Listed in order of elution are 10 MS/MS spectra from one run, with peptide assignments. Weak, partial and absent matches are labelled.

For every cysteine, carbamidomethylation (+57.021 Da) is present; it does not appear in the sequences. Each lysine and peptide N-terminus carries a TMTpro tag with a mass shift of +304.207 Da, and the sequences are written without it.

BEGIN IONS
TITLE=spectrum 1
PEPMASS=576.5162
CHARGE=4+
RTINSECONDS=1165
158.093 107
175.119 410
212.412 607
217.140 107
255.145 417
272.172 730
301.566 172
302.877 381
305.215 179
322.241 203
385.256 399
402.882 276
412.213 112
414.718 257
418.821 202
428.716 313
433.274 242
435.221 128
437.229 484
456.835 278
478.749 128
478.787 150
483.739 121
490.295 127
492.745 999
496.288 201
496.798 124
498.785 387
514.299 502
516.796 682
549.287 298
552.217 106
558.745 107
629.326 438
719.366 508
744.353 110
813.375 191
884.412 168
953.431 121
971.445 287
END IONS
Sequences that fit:
* QGGGDHQIHSAS[+79.9663]DDEIPR: firm, 98%
Modifications: phosphorylation on S12
Precursor error: +2.5 ppm
Fragment ions:
158.093,y_1-NH3
175.119,y_1
255.145,y_2-NH3
272.172,y_2
305.215,tag ion
385.256,y_3
412.213,b_9³⁺
428.716,b_6²⁺
433.274,b_1
483.739,b_7-H2O²⁺
490.295,b_2
492.745,b_7²⁺
496.288,y_4-H2O
514.299,y_4
549.287,b_8²⁺
629.326,y_5
719.366,b_5
744.353,y_6
813.375,y_7-H3PO4
884.412,y_8-H3PO4
971.445,y_9-H3PO4

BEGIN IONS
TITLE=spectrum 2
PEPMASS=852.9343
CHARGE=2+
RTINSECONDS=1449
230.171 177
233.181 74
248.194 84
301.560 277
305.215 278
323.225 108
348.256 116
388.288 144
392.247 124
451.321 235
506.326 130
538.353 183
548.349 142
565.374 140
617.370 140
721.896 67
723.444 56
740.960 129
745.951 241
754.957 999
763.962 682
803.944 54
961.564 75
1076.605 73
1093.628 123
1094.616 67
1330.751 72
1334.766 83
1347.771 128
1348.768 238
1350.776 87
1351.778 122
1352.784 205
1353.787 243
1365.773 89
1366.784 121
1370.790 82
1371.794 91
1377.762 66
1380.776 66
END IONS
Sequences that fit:
* SRS[+79.9663]AS[+79.9663]TISK: tentative, 45%
* SRS[+79.9663]AST[+79.9663]ISK: speculative, 25%
* SRSAS[+79.9663]T[+79.9663]ISK: speculative, 15%
Species: Mus musculus
Fragment ions for the first candidate:
305.215,tag ion
392.247,b_1
451.321,y_1
538.353,y_2
548.349,b_2
617.370,b_3-H3PO4
803.944,precursor-H3PO4²⁺

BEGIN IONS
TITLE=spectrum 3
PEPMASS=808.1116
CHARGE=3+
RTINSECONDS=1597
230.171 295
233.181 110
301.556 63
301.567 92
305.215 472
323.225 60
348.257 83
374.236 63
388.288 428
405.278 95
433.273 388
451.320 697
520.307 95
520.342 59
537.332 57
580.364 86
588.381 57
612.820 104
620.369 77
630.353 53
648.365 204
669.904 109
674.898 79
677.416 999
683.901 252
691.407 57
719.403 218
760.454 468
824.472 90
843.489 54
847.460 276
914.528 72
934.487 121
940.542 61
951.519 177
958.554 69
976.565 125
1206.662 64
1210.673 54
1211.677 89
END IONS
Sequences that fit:
* QSQAQSKPTT[+79.9663]PEK: fair, 80%
* QSQAQS[+79.9663]KPTTPEK: speculative, 10%
* QSQAQSKPT[+79.9663]TPEK: speculative, 5%
Species: Mus musculus
Fragment ions for the first candidate:
305.215,tag ion
405.278,a_1
433.273,b_1
451.320,y_1
520.307,b_2
520.342,int(SK)
580.364,y_2
620.369,a_3
630.353,b_3-H2O
648.365,b_3
674.898,b_7-H2O²⁺
677.416,y_3
683.901,b_7²⁺
691.407,a_4
719.403,b_4
760.454,y_4-H3PO4
824.472,b_10-H3PO4²⁺
847.460,b_5
934.487,b_6
958.554,y_6-H3PO4

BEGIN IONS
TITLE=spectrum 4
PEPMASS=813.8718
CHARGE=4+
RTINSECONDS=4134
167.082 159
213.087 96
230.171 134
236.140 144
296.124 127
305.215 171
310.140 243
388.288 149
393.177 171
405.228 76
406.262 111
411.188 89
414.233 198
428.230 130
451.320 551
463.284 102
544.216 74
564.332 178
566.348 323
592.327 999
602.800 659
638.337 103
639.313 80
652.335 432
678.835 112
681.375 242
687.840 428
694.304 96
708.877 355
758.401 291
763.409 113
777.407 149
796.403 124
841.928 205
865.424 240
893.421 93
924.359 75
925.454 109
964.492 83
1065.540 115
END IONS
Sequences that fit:
* TGEPS[+79.9663]PPHDVLHEPPDTVS[+79.9663]DDDK: firm, 98%
Modifications: phosphorylation on S5 and phosphorylation on S19
Precursor error: +0.7 ppm
Species: Mus musculus
Fragment ions:
213.087,int(PD)
305.215,tag ion
310.140,int(PPD)
406.262,b_1
411.188,int(PPDT)
451.320,y_1
463.284,b_2
564.332,a_3
566.348,y_2
592.327,b_3
602.800,b_9-H3PO4²⁺
639.313,y_9-H3PO4²⁺
652.335,b_10-H3PO4²⁺
681.375,y_3
687.840,y_10-H3PO4²⁺
708.877,b_11-H3PO4²⁺
758.401,b_5-H3PO4
777.407,b_12-H3PO4²⁺
796.403,y_4
841.928,b_13-H3PO4²⁺
865.424,y_5-H3PO4
964.492,y_6-H3PO4
1065.540,y_7-H3PO4

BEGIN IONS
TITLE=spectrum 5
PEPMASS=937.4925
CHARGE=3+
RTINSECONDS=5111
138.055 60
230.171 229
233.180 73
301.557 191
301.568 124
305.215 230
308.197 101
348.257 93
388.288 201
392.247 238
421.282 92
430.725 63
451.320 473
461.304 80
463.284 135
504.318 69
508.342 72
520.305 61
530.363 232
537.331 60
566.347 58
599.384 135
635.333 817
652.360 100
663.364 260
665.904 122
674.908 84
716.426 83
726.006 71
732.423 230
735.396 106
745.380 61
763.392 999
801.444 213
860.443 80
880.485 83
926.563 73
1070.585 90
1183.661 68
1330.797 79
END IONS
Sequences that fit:
* SAGDQPPLLT[+79.9663]PKSPS[+79.9663]DK: fair, 65%
* SAGDQPPLLT[+79.9663]PKS[+79.9663]PSDK: speculative, 25%
* SAGDQPPLLTPKS[+79.9663]PS[+79.9663]DK: speculative, 10%
Species: Mus musculus
Fragment ions for the first candidate:
305.215,tag ion
308.197,int(PPL)
392.247,b_1
421.282,int(PPLL)
451.320,y_1
463.284,b_2
520.305,b_3
530.363,int(PK)
566.347,y_2
635.333,b_4
674.908,y_7-H3PO4²⁺
732.423,y_4-H3PO4
735.396,a_5
745.380,b_5-H2O
763.392,b_5
860.443,b_6
1070.585,b_8
1183.661,b_9

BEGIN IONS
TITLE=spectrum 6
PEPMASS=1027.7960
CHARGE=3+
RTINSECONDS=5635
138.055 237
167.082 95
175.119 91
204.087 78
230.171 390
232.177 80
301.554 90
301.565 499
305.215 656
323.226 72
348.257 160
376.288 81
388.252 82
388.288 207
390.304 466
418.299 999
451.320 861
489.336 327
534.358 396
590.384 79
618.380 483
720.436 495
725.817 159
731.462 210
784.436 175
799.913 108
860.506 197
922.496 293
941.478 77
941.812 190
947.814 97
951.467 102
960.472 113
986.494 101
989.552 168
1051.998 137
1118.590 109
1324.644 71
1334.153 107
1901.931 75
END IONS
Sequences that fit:
* IAELEEERS[+79.9663]QGSTS[+79.9663]NSDWM[+15.9949]K: speculative, 20%
* IAELEEERSQGS[+79.9663]TS[+79.9663]NSDWM[+15.9949]K: speculative, 15%
* IAELEEERS[+79.9663]QGS[+79.9663]TSNSDWM[+15.9949]K: speculative, 15%
* IAELEEERSQGS[+79.9663]T[+79.9663]SNSDWM[+15.9949]K: speculative, 10%
* none of these: tentative, 40%
Fragment ions for the first candidate:
305.215,tag ion
390.304,a_1
418.299,b_1
451.320,y_1
489.336,b_2
534.358,y_2-CH4SO
590.384,a_3
618.380,b_3
720.436,y_3-CH4SO
731.462,b_4
784.436,y_3
860.506,b_5
922.496,y_5-CH4SO
986.494,y_5
989.552,b_6
1118.590,b_7

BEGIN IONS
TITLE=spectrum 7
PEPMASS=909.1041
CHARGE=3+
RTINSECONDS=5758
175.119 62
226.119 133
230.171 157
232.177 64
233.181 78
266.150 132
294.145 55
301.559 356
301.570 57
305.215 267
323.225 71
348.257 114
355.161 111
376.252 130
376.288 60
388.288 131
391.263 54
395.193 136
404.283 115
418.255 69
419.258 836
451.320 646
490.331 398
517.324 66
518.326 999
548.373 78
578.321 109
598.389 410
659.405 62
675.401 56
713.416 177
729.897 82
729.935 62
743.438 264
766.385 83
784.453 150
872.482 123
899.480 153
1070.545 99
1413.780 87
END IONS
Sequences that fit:
* NVPQEES[+79.9663]LEDSDVDADFK: fair, 75%
* NVPQEESLEDS[+79.9663]DVDADFK: speculative, 15%
Species: Mus musculus
Fragment ions for the first candidate:
226.119,int(PQ)
305.215,tag ion
355.161,int(PQE)
391.263,a_1
419.258,b_1
451.320,y_1
490.331,a_2
518.326,b_2
598.389,y_2
713.416,y_3
743.438,b_4
784.453,y_4
872.482,b_5
899.480,y_5
1070.545,b_7-H3PO4

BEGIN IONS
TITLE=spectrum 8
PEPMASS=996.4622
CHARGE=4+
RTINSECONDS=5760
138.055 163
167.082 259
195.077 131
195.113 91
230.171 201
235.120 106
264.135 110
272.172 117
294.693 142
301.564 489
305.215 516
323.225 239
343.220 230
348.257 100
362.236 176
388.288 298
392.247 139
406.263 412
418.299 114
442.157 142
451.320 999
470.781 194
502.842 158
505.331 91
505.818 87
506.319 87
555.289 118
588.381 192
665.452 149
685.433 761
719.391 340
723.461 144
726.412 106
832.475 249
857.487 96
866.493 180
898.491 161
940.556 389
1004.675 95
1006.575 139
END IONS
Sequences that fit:
* TPSELHNDNFS[+79.9663]LSTIAEGS[+79.9663]HPNDDPSAPHK: speculative, 15%
* TPSELHNDNFS[+79.9663]LS[+79.9663]TIAEGSHPNDDPSAPHK: speculative, 10%
* TPSELHNDNFSLS[+79.9663]TIAEGS[+79.9663]HPNDDPSAPHK: speculative, 10%
* TPSELHNDNFS[+79.9663]LST[+79.9663]IAEGSHPNDDPSAPHK: speculative, 5%
* none of these: tentative, 60%
Fragment ions for the first candidate:
235.120,int(HP)
294.693,y_2²⁺
305.215,tag ion
343.220,y_3²⁺
406.263,b_1
442.157,int(PNDD)
451.320,y_1
470.781,y_6²⁺
588.381,y_2
685.433,y_3
719.391,b_4
832.475,b_5
940.556,y_6

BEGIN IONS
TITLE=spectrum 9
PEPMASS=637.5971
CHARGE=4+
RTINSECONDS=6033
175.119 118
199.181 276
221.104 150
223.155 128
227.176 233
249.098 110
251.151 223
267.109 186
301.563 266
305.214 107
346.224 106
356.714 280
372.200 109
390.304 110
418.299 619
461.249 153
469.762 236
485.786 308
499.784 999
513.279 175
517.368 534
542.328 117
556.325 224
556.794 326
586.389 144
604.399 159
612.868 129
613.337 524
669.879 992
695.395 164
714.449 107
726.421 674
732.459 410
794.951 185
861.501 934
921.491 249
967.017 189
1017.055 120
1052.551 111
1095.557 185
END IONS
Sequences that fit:
* LVSQEHLLLSSPEALRQS[+79.9663]R: firm, 98%
Modifications: phosphorylation on S18
Precursor error: +2.0 ppm
Species: Mus musculus
Fragment ions:
175.119,y_1
199.181,int(LL-CO)
223.155,int(HL-CO)
227.176,int(LL)
249.098,int(EH-H2O)
251.151,int(HL)
267.109,int(EH)
305.214,tag ion
356.714,y_6-H3PO4²⁺
372.200,y_3-H3PO4
390.304,a_1
418.299,b_1
469.762,y_8-H3PO4²⁺
499.784,b_6²⁺
513.279,y_9-H3PO4²⁺
517.368,b_2
556.325,b_7²⁺
556.794,y_10-H3PO4²⁺
586.389,b_3-H2O
604.399,b_3
612.868,b_8²⁺
613.337,y_11-H3PO4²⁺
669.879,y_12-H3PO4²⁺
714.449,b_4-H2O
726.421,y_13-H3PO4²⁺
732.459,b_4
794.951,y_14-H3PO4²⁺
861.501,b_5
967.017,y_17-H3PO4²⁺

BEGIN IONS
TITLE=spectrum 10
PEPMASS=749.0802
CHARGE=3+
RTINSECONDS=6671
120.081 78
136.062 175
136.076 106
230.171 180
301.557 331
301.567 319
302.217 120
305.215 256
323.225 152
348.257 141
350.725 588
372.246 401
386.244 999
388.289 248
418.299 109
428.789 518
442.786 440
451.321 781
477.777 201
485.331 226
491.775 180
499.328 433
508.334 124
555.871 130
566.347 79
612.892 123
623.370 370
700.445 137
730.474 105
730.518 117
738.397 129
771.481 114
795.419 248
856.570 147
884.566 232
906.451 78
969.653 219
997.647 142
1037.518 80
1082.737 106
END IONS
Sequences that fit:
* RGIS[+79.9663]ALLLNQGNGDK at M+1: good, 90%
Modifications: phosphorylation on S4
Fragment ions:
305.215,tag ion
350.725,b_4-H3PO4²⁺
386.244,b_5-H3PO4²⁺
442.786,b_6-H3PO4²⁺
451.321,y_1
491.775,b_6²⁺
499.328,b_7-H3PO4²⁺
555.871,b_8-H3PO4²⁺
566.347,y_2
612.892,b_9-H3PO4²⁺
623.370,y_3
700.445,b_4-H3PO4
771.481,b_5-H3PO4
884.566,b_6-H3PO4
997.647,b_7-H3PO4

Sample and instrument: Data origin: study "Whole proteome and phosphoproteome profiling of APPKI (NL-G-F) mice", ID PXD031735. The material is from Mus musculus. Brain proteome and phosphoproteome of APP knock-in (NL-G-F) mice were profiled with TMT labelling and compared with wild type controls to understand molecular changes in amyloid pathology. Sample conditions: material: brain. The peptides come from proteins digested with trypsin. Measured on Q Exactive HF (HCD).